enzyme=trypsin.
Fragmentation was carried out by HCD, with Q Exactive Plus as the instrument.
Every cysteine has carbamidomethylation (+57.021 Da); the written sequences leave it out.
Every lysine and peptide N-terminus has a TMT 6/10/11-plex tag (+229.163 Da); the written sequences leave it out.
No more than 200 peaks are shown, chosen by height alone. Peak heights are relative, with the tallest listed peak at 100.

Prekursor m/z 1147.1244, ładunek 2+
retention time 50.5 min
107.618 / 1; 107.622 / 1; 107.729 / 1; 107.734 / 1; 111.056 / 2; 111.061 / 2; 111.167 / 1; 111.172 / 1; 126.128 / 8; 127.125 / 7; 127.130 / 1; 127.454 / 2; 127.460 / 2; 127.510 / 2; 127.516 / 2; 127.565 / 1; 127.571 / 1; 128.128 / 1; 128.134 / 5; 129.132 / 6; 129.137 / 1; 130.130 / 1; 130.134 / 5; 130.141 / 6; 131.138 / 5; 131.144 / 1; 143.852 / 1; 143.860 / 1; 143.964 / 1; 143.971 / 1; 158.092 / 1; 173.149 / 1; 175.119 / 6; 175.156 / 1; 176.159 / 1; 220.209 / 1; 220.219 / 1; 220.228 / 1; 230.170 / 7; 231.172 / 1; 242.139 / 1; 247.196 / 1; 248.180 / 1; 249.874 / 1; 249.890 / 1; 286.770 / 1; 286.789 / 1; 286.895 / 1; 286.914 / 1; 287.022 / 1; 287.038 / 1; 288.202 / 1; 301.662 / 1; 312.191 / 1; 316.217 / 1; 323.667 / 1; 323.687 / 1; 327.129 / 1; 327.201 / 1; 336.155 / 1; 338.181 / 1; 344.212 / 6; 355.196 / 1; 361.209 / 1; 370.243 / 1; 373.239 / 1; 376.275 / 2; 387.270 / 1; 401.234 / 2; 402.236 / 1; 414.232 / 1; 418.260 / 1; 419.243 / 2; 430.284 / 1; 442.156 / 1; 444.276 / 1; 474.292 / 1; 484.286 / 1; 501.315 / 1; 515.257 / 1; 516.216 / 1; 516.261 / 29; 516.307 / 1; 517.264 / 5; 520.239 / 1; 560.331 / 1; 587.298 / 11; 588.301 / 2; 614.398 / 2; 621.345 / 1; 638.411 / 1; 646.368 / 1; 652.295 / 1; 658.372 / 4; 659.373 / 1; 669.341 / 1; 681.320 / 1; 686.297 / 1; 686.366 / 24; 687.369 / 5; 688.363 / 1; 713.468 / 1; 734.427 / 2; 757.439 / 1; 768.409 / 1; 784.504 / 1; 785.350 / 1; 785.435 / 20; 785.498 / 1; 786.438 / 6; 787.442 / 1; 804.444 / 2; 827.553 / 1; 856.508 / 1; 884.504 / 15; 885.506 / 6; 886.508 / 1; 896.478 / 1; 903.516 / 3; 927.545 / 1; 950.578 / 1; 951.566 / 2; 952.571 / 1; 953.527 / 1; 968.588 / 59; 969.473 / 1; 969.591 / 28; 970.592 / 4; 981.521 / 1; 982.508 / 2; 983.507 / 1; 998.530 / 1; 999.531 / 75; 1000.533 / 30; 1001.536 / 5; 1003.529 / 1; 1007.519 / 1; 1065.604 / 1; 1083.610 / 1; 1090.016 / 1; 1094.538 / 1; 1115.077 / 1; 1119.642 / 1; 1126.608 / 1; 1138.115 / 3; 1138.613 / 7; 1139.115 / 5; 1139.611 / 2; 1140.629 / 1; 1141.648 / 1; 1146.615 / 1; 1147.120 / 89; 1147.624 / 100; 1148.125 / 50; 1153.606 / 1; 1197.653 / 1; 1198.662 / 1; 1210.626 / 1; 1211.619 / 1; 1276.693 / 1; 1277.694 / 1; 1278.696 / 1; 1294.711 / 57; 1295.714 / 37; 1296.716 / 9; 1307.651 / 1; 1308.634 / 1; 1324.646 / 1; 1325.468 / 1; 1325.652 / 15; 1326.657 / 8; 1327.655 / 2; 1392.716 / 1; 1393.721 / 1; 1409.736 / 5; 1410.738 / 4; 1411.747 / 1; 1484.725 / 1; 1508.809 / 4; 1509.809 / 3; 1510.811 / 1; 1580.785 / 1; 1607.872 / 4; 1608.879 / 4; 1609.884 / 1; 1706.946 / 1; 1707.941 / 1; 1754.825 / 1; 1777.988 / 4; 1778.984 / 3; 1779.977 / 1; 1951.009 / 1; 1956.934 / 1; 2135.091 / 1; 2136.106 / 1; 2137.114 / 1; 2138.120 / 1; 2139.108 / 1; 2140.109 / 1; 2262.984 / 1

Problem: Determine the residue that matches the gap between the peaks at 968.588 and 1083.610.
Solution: They sit 115.022 apart, and that matches aspartate (D) (residue mass 115.027).

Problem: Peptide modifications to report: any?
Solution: The answer is no.

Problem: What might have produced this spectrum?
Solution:
* NGDAVVVDPGGDPSAVLNVLR, 99%

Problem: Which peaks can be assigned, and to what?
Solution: 175.119 = y1+, 288.202 = y2+, 387.270 = y3+, 501.315 = y4+, 614.398 = y5+, 713.468 = y6+, 784.504 = y7+, 968.588 = y9+, 1083.610 = y10+, 1140.629 = y11+, 1197.653 = y12+, 1294.711 = y13+, 1409.736 = y14+, 1508.809 = y15+, 1607.872 = y16+, 804.444 = y16++, 1706.946 = y17+, 1777.988 = y18+, 344.212 = b1+, 401.234 = b2+, 516.261 = b3+, 587.298 = b4+, 686.366 = b5+, 785.435 = b6+, 884.504 = b7+, 999.531 = b8+, 1153.606 = b10+, 1210.626 = b11+, 1325.652 = b12+, 1580.785 = b15+, 158.092 = y1-NH3+, 370.243 = y3-NH3+, 484.286 = y4-NH3+, 950.578 = y9-H2O+, 951.566 = y9-NH3+, 1065.604 = y10-H2O+, 1276.693 = y13-H2O+, 1277.694 = y13-NH3+, 1392.716 = y14-NH3+, 669.341 = b5-NH3+, 768.409 = b6-NH3+, 981.521 = b8-H2O+, 982.508 = b8-NH3+, 1307.651 = b12-H2O+, 1308.634 = b12-NH3+, 316.217 = a1+, 373.239 = a2+, 658.372 = a5+, 757.439 = a6+, 856.508 = a7+, 1138.115 = precursor-H2O++, 1138.613 = precursor-NH3++, 1147.120 = precursor++, 327.129 = internal DPGG, 327.201 = internal VLN, 355.196 = internal PSAV, 230.170 = tag ion, 126.128 = tag reporter, 127.125 = tag reporter, 127.130 = tag reporter, 128.128 = tag reporter, 128.134 = tag reporter, 129.132 = tag reporter, 129.137 = tag reporter, 130.130 = tag reporter, 130.134 = tag reporter, 130.141 = tag reporter, 131.138 = tag reporter, 131.144 = tag reporter, 231.172 = tag ion isotope, 402.236 = b2+ isotope, 517.264 = b3+ isotope, 588.301 = b4+ isotope, 659.373 = a5+ isotope, 687.369 = b5+ isotope, 786.438 = b6+ isotope, 787.442 = b6+ 2nd isotope, 885.506 = b7+ isotope, 886.508 = b7+ 2nd isotope, 952.571 = y9-NH3+ isotope, 969.591 = y9+ isotope, 970.592 = y9+ 2nd isotope, 983.507 = b8-NH3+ isotope, 1000.533 = b8+ isotope, 1001.536 = b8+ 2nd isotope, 1139.115 = precursor-NH3++ isotope, 1139.611 = precursor-NH3++ 2nd isotope, 1147.624 = precursor++ isotope, 1148.125 = precursor++ 2nd isotope, 1198.662 = y12+ isotope, 1211.619 = b11+ isotope, 1278.696 = y13-NH3+ isotope, 1295.714 = y13+ isotope, 1296.716 = y13+ 2nd isotope, 1326.657 = b12+ isotope, 1327.655 = b12+ 2nd isotope, 1393.721 = y14-NH3+ isotope, 1410.738 = y14+ isotope, 1411.747 = y14+ 2nd isotope, 1509.809 = y15+ isotope, 1510.811 = y15+ 2nd isotope, 1608.879 = y16+ isotope, 1609.884 = y16+ 2nd isotope, 1707.941 = y17+ isotope, 1778.984 = y18+ isotope, 1779.977 = y18+ 2nd isotope

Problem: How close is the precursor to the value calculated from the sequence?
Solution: The calculated m/z is 1147.1211, so the error is +2.9 ppm.

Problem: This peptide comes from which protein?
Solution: MBL fold metallo-hydrolase (E8L03_16540, A0ABX6NL28), residues 21 to 41 (not unique: other genes encoding it, 1).

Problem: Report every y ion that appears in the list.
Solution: y1, y2, y3, y4, y5, y6, y7, y9, y10, y11, y12, y13, y14, y15, y16, y17 and y18.

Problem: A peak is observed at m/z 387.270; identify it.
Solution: Ion: y3+. m/z: 387.270. Corresponds to the last 3 residues (VLR), charge 1+.